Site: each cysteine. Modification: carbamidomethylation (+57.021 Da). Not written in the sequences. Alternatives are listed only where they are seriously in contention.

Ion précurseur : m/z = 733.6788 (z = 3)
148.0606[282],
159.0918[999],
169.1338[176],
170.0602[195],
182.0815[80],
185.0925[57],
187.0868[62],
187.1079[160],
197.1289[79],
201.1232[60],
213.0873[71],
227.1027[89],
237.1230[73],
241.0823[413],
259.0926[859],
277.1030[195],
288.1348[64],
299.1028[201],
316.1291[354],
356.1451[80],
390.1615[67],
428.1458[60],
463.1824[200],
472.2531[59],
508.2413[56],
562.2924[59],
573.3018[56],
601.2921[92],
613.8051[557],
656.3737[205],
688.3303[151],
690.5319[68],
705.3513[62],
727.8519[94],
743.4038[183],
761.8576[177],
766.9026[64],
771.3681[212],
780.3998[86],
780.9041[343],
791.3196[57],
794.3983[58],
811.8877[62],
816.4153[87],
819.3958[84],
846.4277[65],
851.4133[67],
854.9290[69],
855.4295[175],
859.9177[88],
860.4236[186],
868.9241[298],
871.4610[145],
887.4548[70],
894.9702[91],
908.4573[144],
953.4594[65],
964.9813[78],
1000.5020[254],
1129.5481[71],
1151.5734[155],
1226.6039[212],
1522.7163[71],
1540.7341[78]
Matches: {"DVTRESKATYSTNSPVWEE": 0.99}
Formula: C94H143N25O36; Mass error: +0.8 ppm; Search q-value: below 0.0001; Source protein: Extended synaptotagmin-1 (Esyt1, Q3U7R1); Location: 499-517; Protein's organism: Mus musculus
Interpreted peaks: 148.0606 y1 | 159.0918 imm(W) | 169.1338 int. PV-CO | 185.0925 int. SP | 187.1079 a2 | 197.1289 int. PV | 201.1232 int. VT | 259.0926 y2-H2O | 277.1030 y2 | 288.1348 int. WE-CO | 316.1291 int. WE | 390.1615 int. STNS | 463.1824 y3 | 472.2531 b4 | 573.3018 a5 | 601.2921 b5 | 688.3303 b6 | 761.8576 b14-H2O++ | 816.4153 b7 | 819.3958 b15++ | 859.9177 b16-H2O++ | 860.4236 b16-NH3++ | 868.9241 b16++ | 887.4548 b8 | 953.4594 b17-NH3++ | 1151.5734 b10 | 1522.7163 b14-H2O | 1540.7341 b14

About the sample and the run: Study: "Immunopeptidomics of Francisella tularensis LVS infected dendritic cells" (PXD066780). The peptides went into the measurement without being digested by a protease. MS used: Q Exactive.